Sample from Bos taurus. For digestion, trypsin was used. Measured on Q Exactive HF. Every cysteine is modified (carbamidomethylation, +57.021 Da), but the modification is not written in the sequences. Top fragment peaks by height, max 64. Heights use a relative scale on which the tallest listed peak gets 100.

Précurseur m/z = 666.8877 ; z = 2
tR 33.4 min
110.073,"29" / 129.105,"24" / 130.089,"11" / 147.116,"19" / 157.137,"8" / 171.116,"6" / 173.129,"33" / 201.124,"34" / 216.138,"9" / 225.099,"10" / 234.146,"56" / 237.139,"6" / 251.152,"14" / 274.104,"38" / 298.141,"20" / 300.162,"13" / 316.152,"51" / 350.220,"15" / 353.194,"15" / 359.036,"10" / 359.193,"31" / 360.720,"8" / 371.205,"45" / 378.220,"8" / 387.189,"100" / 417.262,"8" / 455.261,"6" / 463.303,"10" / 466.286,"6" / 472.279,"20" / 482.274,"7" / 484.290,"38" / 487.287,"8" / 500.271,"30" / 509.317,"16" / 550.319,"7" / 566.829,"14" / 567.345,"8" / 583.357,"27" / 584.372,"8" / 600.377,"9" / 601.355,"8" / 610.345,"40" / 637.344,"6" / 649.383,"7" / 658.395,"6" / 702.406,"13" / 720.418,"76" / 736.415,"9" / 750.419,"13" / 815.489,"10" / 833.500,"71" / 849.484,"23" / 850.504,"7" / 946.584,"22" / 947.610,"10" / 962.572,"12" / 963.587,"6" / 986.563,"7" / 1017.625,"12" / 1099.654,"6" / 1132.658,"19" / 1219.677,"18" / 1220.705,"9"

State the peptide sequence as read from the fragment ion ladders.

At charge 2+, a precursor m/z of 666.8877 gives a neutral mass of 1331.761 Da.

y-ion series, C-terminus onward, starting at 19.018 (water plus a proton):
y1 147.116: +128.098 = K
y2 234.146: +87.030 = S
y3 371.205: +137.059 = H
y4 484.290: +113.085 = L/I
y5 583.357: +99.067 = V
y6 720.418: +137.061 = H
y7 833.500: +113.082 = L/I
y8 946.584: +113.084 = L/I
y9 1017.625: +71.041 = A
y10 1132.658: +115.033 = D
y11 1219.677: +87.019 = S
Subtract the last y ion from the whole peptide (MH+): 113.09 = L/I

The b-ion series, read from the N-terminus, with a start of 1.007 (one proton):
b2 201.124: +200.117 = a gap that may be L/I + S, or T + V (this step gives no order)
b3 316.152: +115.028 = D
b4 387.189: +71.037 = A
b5 500.271: +113.082 = L/I
b7 750.419: +250.148 = a gap that may be H + L/I (this step gives no order)
b8 849.484: +99.065 = V
b9 962.572: +113.088 = L/I
The last b ion falls 352.19 short of MH+ minus water, which corresponds to a gap, not read here

Peptide: ISDAIIHVLHSK | calculated mass: 1331.756 Da. The masses do not tell L from I, so that choice is not read from the ladders.

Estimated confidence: 99%
Peak annotations: y1 = 147.116, y2 = 234.146, y3 = 371.205, y4 = 484.290, y5 = 583.357, y6 = 720.418, y7 = 833.500, y8 = 946.584, y9 = 1017.625, y9^2 = 509.317, y10 = 1132.658, y10^2 = 566.829, y11 = 1219.677, y11^2 = 610.345, b2 = 201.124, b3 = 316.152, b4 = 387.189, b5 = 500.271, b7 = 750.419, b8 = 849.484, b9 = 962.572, b10^2 = 550.319, y1-NH3 = 130.089, y2-H2O = 216.138, y3-H2O = 353.194, y6-H2O = 702.406, y7-H2O = 815.489, b3-H2O = 298.141, a2 = 173.129, a4 = 359.193, a5 = 472.279, int. HS = 225.099, int. IH = 251.152, int. SDA = 274.104, int. IHV = 350.220, int. IIHV = 463.303, imm H = 110.073